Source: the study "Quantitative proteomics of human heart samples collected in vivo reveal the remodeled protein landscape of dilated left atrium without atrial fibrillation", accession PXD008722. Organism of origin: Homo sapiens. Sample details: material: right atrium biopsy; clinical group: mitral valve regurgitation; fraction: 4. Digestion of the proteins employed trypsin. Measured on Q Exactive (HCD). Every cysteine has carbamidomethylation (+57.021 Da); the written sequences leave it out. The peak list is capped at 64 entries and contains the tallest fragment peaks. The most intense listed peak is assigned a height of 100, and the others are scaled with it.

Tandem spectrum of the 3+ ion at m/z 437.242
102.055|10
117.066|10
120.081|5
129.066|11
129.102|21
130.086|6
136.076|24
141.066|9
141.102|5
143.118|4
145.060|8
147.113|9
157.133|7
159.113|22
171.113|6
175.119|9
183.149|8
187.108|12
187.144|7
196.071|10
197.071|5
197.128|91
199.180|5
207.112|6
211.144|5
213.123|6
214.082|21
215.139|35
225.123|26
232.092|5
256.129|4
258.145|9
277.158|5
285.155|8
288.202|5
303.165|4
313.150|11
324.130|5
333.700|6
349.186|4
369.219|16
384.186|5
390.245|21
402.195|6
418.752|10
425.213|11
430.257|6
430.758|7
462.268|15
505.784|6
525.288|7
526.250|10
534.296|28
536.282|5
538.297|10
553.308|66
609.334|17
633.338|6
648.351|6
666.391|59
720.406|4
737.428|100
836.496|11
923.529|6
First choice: ELGSSVALYSRK, probability 99%
PTMs: none | Elemental formula: C57H96N16O19 | Explained intensity: 65% | Cleavages seen: 9 of 11 | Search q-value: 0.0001 | Species: Homo sapiens | Neutral mass: 1308.704 Da | Residues the ladder does not order: E1-L2, S10-R11
Annotated peaks:
102.055|10 [a1]
117.066|10 [int(GS-28)]
120.081|5 [unknown]
129.066|11 [unknown]
129.102|21 [y1-18]
130.086|6 [y1-17]
136.076|24 [imm(Y)]
141.066|9 [unknown]
141.102|5 [unknown]
143.118|4 [int(LG-28)]
145.060|8 [int(GS)]
147.113|9 [y1]
157.133|7 [unknown]
159.113|22 [int(SV-28)]
171.113|6 [int(LG)]
175.119|9 [unknown]
183.149|8 [unknown]
187.108|12 [int(SV)]
187.144|7 [unknown]
196.071|10 [unknown]
197.071|5 [unknown]
197.128|91 [unknown]
199.180|5 [unknown]
207.112|6 [unknown]
211.144|5 [unknown]
213.123|6 [unknown]
214.082|21 [int(GSS-18)]
215.139|35 [a2]
225.123|26 [b2-18]
232.092|5 [int(GSS)]
256.129|4 [unknown]
258.145|9 [int(LGS)]
277.158|5 [y4^2]
285.155|8 [unknown]
288.202|5 [unknown]
303.165|4 [unknown]
313.150|11 [unknown]
324.130|5 [unknown]
333.700|6 [y5^2]
349.186|4 [unknown]
369.219|16 [y6^2]
384.186|5 [unknown]
390.245|21 [y3]
402.195|6 [unknown]
418.752|10 [y7^2]
425.213|11 [unknown]
430.257|6 [unknown]
430.758|7 [unknown]
462.268|15 [y8^2]
505.784|6 [y9^2]
525.288|7 [y10-18^2]
526.250|10 [unknown]
534.296|28 [y10^2]
536.282|5 [y4-17]
538.297|10 [unknown]
553.308|66 [y4]
609.334|17 [unknown]
633.338|6 [unknown]
648.351|6 [unknown]
666.391|59 [y5]
720.406|4 [y6-17]
737.428|100 [y6]
836.496|11 [y7]
923.529|6 [y8]